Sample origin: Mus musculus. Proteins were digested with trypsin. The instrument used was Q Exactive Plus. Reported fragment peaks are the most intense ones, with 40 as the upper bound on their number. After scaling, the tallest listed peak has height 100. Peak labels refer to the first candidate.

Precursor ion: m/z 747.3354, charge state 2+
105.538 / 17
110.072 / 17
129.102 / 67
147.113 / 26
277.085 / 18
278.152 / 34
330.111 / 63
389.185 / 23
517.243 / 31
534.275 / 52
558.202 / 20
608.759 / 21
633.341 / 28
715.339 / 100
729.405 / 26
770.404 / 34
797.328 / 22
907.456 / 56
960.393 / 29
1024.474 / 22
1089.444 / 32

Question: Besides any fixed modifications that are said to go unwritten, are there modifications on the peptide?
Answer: Yes, report cyclisation to pyroglutamate on the N-terminus and oxidation on M3.

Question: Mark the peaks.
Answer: y1 +K = 147.113, y2 +M = 278.152, y4 +QQ = 534.275, y5 +V = 633.341, y6 +H = 770.404, y7 +H = 907.456, b3 +[-17.0265]-QAM[+15.9949] = 330.111, b8 = 960.393, b10++ +QQ = 608.759, y1-H2O = 129.102, y3-NH3 = 389.185, y4-NH3 = 517.243, b7-CH4SO = 797.328, parent-CH4SO++ = 715.339, internal M[+15.9949]E = 277.085, immonium H = 110.072

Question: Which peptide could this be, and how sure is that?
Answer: [-17.0265]-QAM[+15.9949]EQHHVQQMK (prob. 99%)

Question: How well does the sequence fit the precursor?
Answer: With a calculated m/z of 747.3348, the error comes to +0.8 ppm.

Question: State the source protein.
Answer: Myosin phosphatase Rho-interacting protein (Mprip, Q5SWZ5), residues 1828 to 1839.

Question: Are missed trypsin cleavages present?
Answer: Count: 0.